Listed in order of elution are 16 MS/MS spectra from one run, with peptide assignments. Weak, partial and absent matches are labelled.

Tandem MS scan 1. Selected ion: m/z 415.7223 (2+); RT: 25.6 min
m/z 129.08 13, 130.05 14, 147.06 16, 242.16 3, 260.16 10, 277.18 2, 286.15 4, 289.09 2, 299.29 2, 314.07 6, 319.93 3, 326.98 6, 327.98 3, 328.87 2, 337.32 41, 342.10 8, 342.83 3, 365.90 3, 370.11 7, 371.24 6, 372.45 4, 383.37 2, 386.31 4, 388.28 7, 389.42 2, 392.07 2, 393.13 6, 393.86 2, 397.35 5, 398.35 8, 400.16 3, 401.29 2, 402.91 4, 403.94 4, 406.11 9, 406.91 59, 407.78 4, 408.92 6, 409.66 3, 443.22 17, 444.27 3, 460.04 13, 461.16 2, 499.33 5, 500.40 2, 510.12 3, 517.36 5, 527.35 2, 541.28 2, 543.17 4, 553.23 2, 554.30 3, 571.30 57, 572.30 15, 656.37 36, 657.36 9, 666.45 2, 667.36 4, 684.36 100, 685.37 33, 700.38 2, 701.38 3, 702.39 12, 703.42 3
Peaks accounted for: 129.08 y1-H2O+, 130.05 y1-NH3+, 147.06 y1+, 260.16 y2+, 406.91 precursor-H2O++, 443.22 y4-NH3+, 444.27 y4-NH3+ isotope, 553.23 b5-H2O+, 554.30 b5-NH3+, 571.30 b5+, 667.36 b6-NH3+, 684.36 b6+, 685.37 b6+ isotope
Shortlist:
1. [+27.9949]-GREEAIK 0.80
2. something else 0.20

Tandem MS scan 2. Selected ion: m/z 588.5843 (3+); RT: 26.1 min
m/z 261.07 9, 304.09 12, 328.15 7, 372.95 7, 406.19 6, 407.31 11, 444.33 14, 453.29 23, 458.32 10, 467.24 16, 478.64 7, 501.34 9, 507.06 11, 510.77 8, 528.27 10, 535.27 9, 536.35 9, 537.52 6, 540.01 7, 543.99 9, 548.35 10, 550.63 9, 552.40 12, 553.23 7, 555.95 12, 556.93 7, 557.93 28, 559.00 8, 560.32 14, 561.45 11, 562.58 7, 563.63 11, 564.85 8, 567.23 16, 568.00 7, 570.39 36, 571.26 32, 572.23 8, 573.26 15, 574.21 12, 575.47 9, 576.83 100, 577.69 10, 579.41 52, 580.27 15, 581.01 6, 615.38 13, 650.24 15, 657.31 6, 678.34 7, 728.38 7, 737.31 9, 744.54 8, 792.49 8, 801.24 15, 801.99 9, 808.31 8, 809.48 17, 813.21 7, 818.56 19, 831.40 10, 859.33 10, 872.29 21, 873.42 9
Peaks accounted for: 406.19 y4+, 453.29 y9++, 478.64 b8++, 510.77 y10++, 528.27 b4+, 535.27 y5+, 557.93 b10++, 615.38 b11++, 650.24 y6+, 657.31 b5+, 678.34 y13-H2O++, 728.38 b13-H2O++, 737.31 b13++, 808.31 y8+, 818.56 y15++, 859.33 b7+
Shortlist:
1. KFDHESS[+27.9949]PGTDEDKSG 0.65
2. KFDHES[+27.9949]SPGTDEDKSG 0.20
3. something else 0.15
Positional isomers that this scan does not fully resolve.

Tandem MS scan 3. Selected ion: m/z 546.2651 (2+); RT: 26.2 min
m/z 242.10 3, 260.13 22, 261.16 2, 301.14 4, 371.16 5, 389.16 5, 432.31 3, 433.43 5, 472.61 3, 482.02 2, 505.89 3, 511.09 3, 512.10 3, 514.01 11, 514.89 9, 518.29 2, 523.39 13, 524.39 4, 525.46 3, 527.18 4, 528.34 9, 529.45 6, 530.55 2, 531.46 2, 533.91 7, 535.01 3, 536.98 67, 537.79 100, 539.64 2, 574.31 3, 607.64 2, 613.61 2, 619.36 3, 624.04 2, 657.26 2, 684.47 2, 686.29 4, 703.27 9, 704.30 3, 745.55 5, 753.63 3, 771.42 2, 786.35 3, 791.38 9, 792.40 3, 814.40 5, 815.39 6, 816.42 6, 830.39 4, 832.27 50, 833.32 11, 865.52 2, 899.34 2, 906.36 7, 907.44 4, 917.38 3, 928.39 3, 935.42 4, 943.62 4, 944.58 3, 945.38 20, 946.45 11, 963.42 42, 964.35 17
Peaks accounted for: 242.10 y2-H2O+, 260.13 y2+, 301.14 b3+, 389.16 y3+, 518.29 y4+, 536.98 precursor-H2O++, 574.31 b6+, 703.27 b7+, 791.38 y7+, 792.40 y7+ isotope, 832.27 b8+, 833.32 b8+ isotope, 906.36 y8+, 907.44 y8+ isotope, 917.38 a9+, 928.39 b9-NH3+, 945.38 b9+, 946.45 b9+ isotope, 963.42 y9+, 964.35 y9+ isotope
Shortlist:
1. KGDSS[+27.9949]AEELK 0.80
2. KGDS[+27.9949]SAEELK 0.10
Positional isomers that this scan does not fully resolve.

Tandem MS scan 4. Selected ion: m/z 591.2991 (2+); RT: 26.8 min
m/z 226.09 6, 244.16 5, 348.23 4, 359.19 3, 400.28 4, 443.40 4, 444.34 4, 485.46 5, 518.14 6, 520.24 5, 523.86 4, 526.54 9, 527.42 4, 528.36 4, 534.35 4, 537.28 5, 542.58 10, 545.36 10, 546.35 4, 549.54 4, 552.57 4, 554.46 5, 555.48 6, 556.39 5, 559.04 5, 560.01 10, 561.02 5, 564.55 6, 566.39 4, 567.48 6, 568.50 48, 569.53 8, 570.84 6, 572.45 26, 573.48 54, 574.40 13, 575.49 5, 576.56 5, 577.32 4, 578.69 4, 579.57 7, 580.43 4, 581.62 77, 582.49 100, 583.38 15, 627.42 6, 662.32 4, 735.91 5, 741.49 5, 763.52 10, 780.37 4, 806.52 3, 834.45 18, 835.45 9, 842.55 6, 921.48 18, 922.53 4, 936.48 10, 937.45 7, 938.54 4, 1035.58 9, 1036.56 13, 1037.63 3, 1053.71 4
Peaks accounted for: 244.16 y2-NH3+, 348.23 y3+, 582.49 precursor-H2O++, 662.32 b5+, 763.52 b6+, 780.37 y7-NH3+, 834.45 b7+, 835.45 b7+ isotope, 921.48 b8+, 922.53 b8+ isotope, 1035.58 b9+
Shortlist:
1. RLS[+27.9949]YNTASNK 0.25
2. [+27.9949]-RLSYNTASNK 0.10
3. RLSYNT[+27.9949]ASNK 0.05
4. something else 0.60
Positional isomers that this scan does not fully resolve.

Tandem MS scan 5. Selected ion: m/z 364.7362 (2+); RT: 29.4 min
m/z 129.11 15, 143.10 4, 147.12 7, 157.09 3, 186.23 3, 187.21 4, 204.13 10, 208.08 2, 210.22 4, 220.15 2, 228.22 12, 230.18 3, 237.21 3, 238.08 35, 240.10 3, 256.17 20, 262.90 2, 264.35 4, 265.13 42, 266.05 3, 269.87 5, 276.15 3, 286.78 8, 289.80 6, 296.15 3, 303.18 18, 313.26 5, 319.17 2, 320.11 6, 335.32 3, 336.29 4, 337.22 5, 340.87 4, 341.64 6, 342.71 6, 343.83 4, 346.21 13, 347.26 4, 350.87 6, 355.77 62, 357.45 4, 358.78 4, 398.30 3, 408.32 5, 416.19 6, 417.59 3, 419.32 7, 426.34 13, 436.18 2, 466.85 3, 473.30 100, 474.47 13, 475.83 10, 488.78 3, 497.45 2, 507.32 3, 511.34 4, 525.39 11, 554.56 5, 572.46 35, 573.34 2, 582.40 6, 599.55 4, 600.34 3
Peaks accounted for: 129.11 a1+ or y1-H2O+, 147.12 y1+, 157.09 b1+, 204.13 y2+, 228.22 a2+, 238.08 b2-H2O+, 256.17 b2+, 296.15 b3-NH3+, 303.18 y3+, 313.26 b3+, 355.77 precursor-H2O++, 408.32 b4-H2O+, 426.34 b4+, 473.30 y5+, 474.47 y5+ isotope, 507.32 b5-H2O+, 525.39 b5+, 572.46 y6+, 573.34 y6+ isotope, 582.40 b6+
Shortlist:
1. [+27.9949]-KVGIVGK 0.85
2. something else 0.15
Chemical formula: C33H61N9O9
Error: -1.9 ppm
Residues the ladder does not order: none

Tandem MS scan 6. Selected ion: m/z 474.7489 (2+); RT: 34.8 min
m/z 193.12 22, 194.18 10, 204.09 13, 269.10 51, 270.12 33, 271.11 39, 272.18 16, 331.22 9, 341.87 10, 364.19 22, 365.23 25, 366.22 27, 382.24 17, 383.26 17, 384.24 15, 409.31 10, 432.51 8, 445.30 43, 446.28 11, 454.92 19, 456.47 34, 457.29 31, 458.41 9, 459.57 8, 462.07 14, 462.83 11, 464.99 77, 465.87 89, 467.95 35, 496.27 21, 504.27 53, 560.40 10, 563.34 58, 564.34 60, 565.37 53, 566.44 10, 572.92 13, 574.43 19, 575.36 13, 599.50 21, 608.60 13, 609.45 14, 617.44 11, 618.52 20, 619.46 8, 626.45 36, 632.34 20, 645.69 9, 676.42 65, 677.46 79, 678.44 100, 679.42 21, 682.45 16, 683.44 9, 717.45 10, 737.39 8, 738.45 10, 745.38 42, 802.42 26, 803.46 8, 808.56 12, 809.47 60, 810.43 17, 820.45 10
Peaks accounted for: 204.09 y2+, 445.30 y5+, 446.28 y5+ isotope, 465.87 precursor-H2O++, 504.27 b4+, 560.40 y6+, 617.44 y7+, 632.34 b6+, 745.38 b7+, 802.42 b8+, 803.46 b8+ isotope
Shortlist:
1. [+27.9949]-FRGDAGLGK 0.60
2. something else 0.40

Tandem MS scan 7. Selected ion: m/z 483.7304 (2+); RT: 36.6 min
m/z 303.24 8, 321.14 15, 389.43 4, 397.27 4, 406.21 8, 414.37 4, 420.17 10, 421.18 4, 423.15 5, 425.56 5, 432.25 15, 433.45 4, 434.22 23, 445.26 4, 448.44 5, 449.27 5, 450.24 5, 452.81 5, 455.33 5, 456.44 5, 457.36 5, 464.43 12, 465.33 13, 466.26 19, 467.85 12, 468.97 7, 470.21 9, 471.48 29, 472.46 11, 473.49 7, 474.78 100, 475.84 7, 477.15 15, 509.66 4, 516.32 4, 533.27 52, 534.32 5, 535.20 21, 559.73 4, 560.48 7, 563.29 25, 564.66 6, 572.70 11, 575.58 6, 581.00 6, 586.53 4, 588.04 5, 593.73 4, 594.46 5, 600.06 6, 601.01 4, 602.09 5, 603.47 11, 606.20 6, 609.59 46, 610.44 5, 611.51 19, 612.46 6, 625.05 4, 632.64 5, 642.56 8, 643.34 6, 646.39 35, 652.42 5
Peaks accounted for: 303.24 y2+, 321.14 b2+, 406.21 a3+, 432.25 y3+, 433.45 y3+ isotope, 434.22 b3+, 474.78 precursor-H2O++, 533.27 y4+, 534.32 y4+ isotope, 535.20 b4+, 646.39 y5+
Shortlist:
1. [+27.9949]-YEITEQR 0.85
2. something else 0.15
Chemical formula: C41H63N11O16
Error: +0.8 ppm
Residues the ladder does not order: Y1-E2, Q6-R7

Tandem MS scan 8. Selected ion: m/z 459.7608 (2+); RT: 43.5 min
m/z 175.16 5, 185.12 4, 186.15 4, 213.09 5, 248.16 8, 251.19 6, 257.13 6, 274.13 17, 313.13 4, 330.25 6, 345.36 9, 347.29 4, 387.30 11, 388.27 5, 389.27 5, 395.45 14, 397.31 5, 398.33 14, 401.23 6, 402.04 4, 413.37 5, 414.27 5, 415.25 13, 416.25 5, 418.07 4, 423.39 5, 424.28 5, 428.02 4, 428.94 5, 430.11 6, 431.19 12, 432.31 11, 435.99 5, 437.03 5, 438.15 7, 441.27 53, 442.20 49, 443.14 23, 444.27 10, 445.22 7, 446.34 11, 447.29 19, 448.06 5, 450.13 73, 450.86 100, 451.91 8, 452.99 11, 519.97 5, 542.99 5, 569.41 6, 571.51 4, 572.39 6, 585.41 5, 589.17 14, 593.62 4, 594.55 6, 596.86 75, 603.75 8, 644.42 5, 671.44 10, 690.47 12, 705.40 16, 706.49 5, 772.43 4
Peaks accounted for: 248.16 y2+, 347.29 y3+, 395.45 y7++, 431.19 a4+, 441.27 b4-H2O+, 450.86 precursor-H2O++, 589.17 y5+, 671.44 b6+, 690.47 y6+
Shortlist:
1. [+27.9949]-TVTELVTK 0.85
2. something else 0.15
Chemical formula: C40H71N9O15
Error: +0.1 ppm
Residues the ladder does not order: E4-L5, T7-K8

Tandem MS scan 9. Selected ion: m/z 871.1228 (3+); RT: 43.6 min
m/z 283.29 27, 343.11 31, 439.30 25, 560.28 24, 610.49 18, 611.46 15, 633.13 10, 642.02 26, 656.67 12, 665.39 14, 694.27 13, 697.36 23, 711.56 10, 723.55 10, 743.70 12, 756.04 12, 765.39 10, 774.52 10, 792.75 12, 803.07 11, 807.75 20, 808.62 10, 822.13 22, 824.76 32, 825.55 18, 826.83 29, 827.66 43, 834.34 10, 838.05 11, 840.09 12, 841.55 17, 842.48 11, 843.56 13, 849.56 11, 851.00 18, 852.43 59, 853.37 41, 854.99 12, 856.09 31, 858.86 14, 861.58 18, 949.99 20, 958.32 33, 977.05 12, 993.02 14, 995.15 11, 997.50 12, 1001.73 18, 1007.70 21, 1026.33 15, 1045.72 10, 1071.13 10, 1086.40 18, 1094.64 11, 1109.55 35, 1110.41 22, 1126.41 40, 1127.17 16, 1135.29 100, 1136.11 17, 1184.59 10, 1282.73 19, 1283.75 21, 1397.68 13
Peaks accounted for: 343.11 y3+, 560.28 a6+, 610.49 y6+, 642.02 y12++, 665.39 b13++, 697.36 y7+, 807.75 b16++, 856.09 b17-H2O++, 958.32 b18++, 997.50 y9+, 1001.73 b19++, 1086.40 b11+, 1109.55 y21++, 1135.29 b22++, 1282.73 y12+, 1397.68 y13+
Shortlist:
1. KPPAPPSPVQSQS[+27.9949]PSTNWSPAVPVK 0.25
2. KPPAPPS[+27.9949]PVQSQSPSTNWSPAVPVK 0.10
3. something else 0.65
Positional isomers that this scan does not fully resolve.

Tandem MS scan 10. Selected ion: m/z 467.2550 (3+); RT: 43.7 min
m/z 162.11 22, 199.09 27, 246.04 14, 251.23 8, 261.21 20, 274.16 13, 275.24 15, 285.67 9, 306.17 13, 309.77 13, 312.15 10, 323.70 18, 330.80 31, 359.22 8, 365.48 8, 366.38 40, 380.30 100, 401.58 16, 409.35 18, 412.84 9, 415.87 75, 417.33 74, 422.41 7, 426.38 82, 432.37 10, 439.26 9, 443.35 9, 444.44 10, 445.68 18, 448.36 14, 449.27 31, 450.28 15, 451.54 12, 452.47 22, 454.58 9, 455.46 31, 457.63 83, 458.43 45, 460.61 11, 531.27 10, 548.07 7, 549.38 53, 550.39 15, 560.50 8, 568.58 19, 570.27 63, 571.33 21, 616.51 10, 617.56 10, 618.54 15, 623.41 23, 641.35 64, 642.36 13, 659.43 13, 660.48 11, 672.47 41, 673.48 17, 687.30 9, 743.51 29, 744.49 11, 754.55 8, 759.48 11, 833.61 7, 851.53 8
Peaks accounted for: 275.24 b5++, 306.17 y2+, 323.70 b6++, 380.30 b7++, 415.87 b8++, 422.41 a4+, 426.38 y7++, 531.27 b5-H2O+, 548.07 b10++, 549.38 b5+, 550.39 b5+ isotope, 570.27 y4+, 571.33 y4+ isotope, 641.35 y5+, 642.36 y5+ isotope, 754.55 y6+, 759.48 b7+, 833.61 y7-H2O+, 851.53 y7+
Shortlist:
1. [+27.9949]-KHGVVPLATYMR 0.55
2. K[+27.9949]HGVVPLATYMR 0.15
3. something else 0.30
Positional isomers that this scan does not fully resolve.

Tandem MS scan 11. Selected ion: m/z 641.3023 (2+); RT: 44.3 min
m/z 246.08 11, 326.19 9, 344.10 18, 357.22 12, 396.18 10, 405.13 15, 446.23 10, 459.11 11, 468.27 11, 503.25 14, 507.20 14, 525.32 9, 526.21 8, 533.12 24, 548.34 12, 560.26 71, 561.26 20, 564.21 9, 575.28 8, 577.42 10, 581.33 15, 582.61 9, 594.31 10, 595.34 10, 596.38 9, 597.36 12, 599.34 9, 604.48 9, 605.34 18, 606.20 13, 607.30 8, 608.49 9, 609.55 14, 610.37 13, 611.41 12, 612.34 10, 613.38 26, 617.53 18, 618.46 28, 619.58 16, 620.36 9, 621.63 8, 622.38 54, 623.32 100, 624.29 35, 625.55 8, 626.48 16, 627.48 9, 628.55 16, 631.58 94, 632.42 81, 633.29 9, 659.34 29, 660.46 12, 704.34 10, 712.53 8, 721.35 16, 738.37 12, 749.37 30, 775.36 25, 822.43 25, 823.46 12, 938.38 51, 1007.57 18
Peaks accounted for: 326.19 b3-H2O+, 344.10 b3+, 405.13 y3+, 507.20 b4+, 533.12 y4+, 749.37 b6+, 775.36 y6+, 938.38 y7+
Shortlist:
1. [+27.9949]-TTIYEIQDDR 0.55
2. T[+27.9949]TIYEIQDDR 0.15
3. TT[+27.9949]IYEIQDDR 0.15
Positional isomers that this scan does not fully resolve.

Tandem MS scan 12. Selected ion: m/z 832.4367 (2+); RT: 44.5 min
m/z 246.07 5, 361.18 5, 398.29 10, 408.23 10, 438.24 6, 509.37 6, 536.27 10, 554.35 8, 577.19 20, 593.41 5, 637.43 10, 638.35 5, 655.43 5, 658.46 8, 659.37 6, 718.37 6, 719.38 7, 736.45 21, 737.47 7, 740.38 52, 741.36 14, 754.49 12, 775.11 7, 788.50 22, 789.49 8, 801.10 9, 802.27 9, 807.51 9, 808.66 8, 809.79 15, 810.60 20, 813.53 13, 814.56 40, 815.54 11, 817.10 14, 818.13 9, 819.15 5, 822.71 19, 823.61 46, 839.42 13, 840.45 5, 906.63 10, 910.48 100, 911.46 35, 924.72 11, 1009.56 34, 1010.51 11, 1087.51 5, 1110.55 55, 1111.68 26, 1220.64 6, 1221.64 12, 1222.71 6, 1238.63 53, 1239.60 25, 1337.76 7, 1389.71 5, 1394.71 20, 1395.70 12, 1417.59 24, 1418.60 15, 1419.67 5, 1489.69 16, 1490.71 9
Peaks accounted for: 361.18 y3+, 398.29 a4+, 408.23 b4-H2O+, 536.27 b5-H2O+, 554.35 b5+, 577.19 y5+, 637.43 b6-H2O+, 655.43 b6+, 736.45 b7-H2O+, 740.38 y6+, 741.36 y6+ isotope, 754.49 b7+, 807.51 b8-H2O+, 823.61 precursor-H2O++, 839.42 y7+, 840.45 y7+ isotope, 906.63 b9-H2O+, 910.48 y8+, 911.46 y8+ isotope, 1009.56 y9+, 1010.51 y9+ isotope, 1087.51 b10+, 1110.55 y10+, 1111.68 y10+ isotope, 1220.64 y11-H2O+, 1221.64 y11-NH3+, 1222.71 y11-NH3+ isotope, 1238.63 y11+, 1239.60 y11+ isotope, 1337.76 y12+, 1394.71 y13+, 1395.70 y13+ isotope, 1489.69 b14+, 1490.71 b14+ isotope
Shortlist:
1. [+27.9949]-KLGVQTVAVYSEADR 0.85
2. something else 0.15
Chemical formula: C72H118N20O25
Error: +0.7 ppm
Residues the ladder does not order: K1-L2, S11-E12, A13-D14

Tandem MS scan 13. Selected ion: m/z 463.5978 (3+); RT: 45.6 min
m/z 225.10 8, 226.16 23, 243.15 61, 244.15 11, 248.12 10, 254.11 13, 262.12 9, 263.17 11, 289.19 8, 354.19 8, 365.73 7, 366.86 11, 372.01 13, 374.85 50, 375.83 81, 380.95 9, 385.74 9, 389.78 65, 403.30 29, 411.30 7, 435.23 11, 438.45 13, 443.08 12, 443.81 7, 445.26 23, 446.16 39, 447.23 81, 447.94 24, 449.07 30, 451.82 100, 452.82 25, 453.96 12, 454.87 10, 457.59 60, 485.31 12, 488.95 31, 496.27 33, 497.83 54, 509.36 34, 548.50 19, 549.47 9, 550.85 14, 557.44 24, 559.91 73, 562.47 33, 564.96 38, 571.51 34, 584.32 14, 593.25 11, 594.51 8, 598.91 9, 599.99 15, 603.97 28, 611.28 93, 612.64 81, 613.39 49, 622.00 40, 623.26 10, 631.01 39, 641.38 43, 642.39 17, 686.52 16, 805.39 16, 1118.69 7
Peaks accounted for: 389.78 y6++, 457.59 precursor-H2O+++, 496.27 y8++, 548.50 b9++, 594.51 b5-NH3+, 611.28 b5+, 622.00 b10++
Shortlist:
1. [+27.9949]-LRTIVQKMPM[+15.9949]K 0.35
2. LRT[+27.9949]IVQKMPM[+15.9949]K 0.10
3. something else 0.55
Positional isomers that this scan does not fully resolve.

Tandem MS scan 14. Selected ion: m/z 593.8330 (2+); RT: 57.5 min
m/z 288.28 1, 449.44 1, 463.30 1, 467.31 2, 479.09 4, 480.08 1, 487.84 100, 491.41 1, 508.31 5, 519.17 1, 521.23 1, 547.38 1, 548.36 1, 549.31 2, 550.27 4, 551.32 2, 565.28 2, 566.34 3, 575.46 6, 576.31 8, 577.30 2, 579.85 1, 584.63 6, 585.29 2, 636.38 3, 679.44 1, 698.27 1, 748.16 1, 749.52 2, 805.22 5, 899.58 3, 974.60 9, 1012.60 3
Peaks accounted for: 288.28 y2+, 487.84 y8++, 508.31 y4+, 636.38 y5+, 679.44 b6+, 899.58 b8+, 974.60 y8+, 1012.60 b9+
Shortlist:
1. [+27.9949]-AIPQLQGYLR 0.85
2. something else 0.15
Chemical formula: C54H87N15O15
Error: +0.7 ppm
Residues the ladder does not order: A1-I2, P3-L5, G7-Y8

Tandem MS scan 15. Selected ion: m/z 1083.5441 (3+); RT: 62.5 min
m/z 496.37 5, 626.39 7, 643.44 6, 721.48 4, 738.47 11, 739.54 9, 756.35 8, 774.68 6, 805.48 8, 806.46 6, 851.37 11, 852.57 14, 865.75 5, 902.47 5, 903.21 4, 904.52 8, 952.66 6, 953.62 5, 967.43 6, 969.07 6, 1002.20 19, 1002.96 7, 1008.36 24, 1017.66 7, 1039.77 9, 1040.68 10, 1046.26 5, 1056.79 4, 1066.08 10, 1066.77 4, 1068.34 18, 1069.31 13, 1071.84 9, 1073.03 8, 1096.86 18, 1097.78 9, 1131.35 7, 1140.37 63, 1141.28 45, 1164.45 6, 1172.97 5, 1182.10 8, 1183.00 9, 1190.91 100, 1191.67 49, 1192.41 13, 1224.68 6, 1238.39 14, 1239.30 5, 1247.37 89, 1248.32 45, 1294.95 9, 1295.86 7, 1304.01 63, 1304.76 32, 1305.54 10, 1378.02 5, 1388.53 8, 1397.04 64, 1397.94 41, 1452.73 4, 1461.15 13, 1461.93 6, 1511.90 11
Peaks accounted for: 496.37 y4+, 626.39 b5-NH3+, 643.44 b5+, 738.47 b6-H2O+, 756.35 b6+, 805.48 y7+, 851.37 b16++ or b7-H2O+, 852.57 b7-NH3+, 902.47 y16++, 904.52 y8+, 1040.68 b9-NH3+, 1066.08 b19++, 1068.34 y19++, 1096.86 y20++, 1140.37 y21++, 1190.91 y22++, 1238.39 y23-H2O++, 1247.37 y23++, 1304.01 y24++, 1397.04 y25++, 1461.15 y26++
Shortlist:
1. INTQWLLTSGTTEANAWKS[+27.9949]TLVGHDTFTK 0.50
2. INTQWLLTSGTTEANAWKST[+27.9949]LVGHDTFTK 0.25
3. something else 0.25
Positional isomers that this scan does not fully resolve.

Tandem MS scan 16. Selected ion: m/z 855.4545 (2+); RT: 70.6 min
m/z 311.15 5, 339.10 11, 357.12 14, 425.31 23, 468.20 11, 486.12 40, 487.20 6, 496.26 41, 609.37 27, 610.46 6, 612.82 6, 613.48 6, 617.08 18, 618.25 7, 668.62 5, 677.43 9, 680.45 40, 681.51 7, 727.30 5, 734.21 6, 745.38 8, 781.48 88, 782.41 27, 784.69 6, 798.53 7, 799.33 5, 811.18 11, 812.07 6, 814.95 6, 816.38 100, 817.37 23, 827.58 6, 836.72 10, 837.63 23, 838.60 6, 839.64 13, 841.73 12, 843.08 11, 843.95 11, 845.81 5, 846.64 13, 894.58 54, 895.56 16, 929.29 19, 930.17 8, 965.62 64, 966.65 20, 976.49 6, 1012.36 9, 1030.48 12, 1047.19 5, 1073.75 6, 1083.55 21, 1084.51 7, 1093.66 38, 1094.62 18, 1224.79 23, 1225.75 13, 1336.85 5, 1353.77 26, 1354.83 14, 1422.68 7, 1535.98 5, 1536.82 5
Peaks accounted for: 339.10 b3-H2O+, 357.12 b3+, 425.31 y3+, 468.20 b4-H2O+, 486.12 b4+, 487.20 b4+ isotope, 496.26 y4+, 609.37 y5+, 610.46 y5+ isotope, 612.82 y11++, 677.43 y12++, 680.45 y6+, 681.51 y6+ isotope, 727.30 b6-H2O+, 734.21 y13++, 745.38 b6+, 781.48 y7+, 782.41 y7+ isotope, 784.69 y14++, 816.38 b7+, 817.37 b7+ isotope, 846.64 precursor-H2O++, 894.58 y8+, 895.56 y8+ isotope, 965.62 y9+, 966.65 y9+ isotope, 1030.48 b9+, 1083.55 b10-H2O+, 1093.66 y10+, 1094.62 y10+ isotope, 1224.79 y11+, 1225.75 y11+ isotope, 1336.85 y12-NH3+, 1353.77 y12+, 1354.83 y12+ isotope, 1422.68 b13+, 1535.98 b14+, 1536.82 b14+ isotope
Shortlist:
1. [+27.9949]-NTIEMQAITALAHLR 0.85
2. something else 0.15
Chemical formula: C73H124N22O23S
Error: +0.8 ppm
Residues the ladder does not order: none

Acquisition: The sample analysed here came from Homo sapiens. Sample details: strain: JVM-3; material: cells; treatment: Siglec-7(R124A)-Fc binding-deficient control bait; extract: streptavidin pull-down of proximity-biotinylated proteins. The protein sample was treated with trypsin for digestion. The spectra come from LTQ Orbitrap Elite, and fragmentation was by CID. Fragment masses are of low resolution, good to about 0.5 m/z.